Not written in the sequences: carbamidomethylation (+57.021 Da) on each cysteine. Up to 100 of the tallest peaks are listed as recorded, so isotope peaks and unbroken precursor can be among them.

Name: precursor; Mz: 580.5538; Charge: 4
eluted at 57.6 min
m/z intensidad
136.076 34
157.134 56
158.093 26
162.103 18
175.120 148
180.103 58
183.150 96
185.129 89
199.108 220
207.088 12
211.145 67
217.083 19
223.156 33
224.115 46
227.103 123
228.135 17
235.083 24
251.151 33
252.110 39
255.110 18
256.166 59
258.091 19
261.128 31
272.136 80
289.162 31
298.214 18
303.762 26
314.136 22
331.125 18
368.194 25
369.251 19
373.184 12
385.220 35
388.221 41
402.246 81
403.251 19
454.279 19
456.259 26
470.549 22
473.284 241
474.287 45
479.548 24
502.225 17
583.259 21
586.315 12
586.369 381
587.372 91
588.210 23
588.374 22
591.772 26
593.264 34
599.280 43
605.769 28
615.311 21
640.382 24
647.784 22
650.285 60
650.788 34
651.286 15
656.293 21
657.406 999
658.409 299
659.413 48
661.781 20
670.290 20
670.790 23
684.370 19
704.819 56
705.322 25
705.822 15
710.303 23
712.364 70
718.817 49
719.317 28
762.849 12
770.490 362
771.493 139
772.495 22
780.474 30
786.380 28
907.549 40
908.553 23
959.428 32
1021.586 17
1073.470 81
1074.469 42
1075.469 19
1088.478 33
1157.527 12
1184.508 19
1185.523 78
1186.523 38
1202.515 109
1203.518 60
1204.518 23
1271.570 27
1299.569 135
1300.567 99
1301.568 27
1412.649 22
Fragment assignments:
175.120	y1+
289.162	y2+
402.246	y3+
473.284	y4+
586.369	y5+
657.406	y6+
770.490	y7+
907.549	y8+
454.279	y8++
1021.586	y9+
211.145	b2+
712.364	b6+
1412.649	b12+
158.093	y1-NH3+
272.136	y2-NH3+
385.220	y3-NH3+
456.259	y4-NH3+
640.382	y6-NH3+
183.150	a2+
684.370	a6+
157.134	int(LA-CO)
185.129	int(LA)
199.108	int(PE-CO)
217.083	int(ES)
223.156	int(HL-CO)
224.115	int(NH-CO)
227.103	int(PE)
228.135	int(LN)
251.151	int(HL)
252.110	int(NH)
256.166	int(ALA)
258.091	int(PC)
298.214	int(LAL)
314.136	int(PES)
331.125	int(SEN)
369.251	int(LALA)
373.184	int(SER)
502.225	int(ESER)
588.210	int(PCSEN)
599.280	int(PESER)
403.251	y3+ iso1
474.287	y4+ iso1
587.372	y5+ iso1
588.374	y5+ iso2
658.409	y6+ iso1
659.413	y6+ iso2
771.493	y7+ iso1
772.495	y7+ iso2
908.553	y8+ iso1
Best candidate: LPESERLPCSENHLALALNR 0.99
Modifications: only the fixed ones; Formula: C98H163N31O32S; Calculated monoisotopic mass: 2318.1801 Da; Error: +2.6 ppm; Bond coverage: 11 of 19; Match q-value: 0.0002; Protein match: Albumin (ALB, P35747); Protein positions: 463-482; Protein's organism: Equus caballus; Measured neutral mass: 2318.186 Da; Order not shown by the fragments: L1-P2, E3-R6, L7-E11

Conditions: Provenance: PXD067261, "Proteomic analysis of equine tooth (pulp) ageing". Source species: Equus caballus. The sample: material: dental pulp of cheek tooth; extract: guanidine hydrochloride extract. Enzyme used for proteolysis: trypsin. The data come from Q Exactive HF.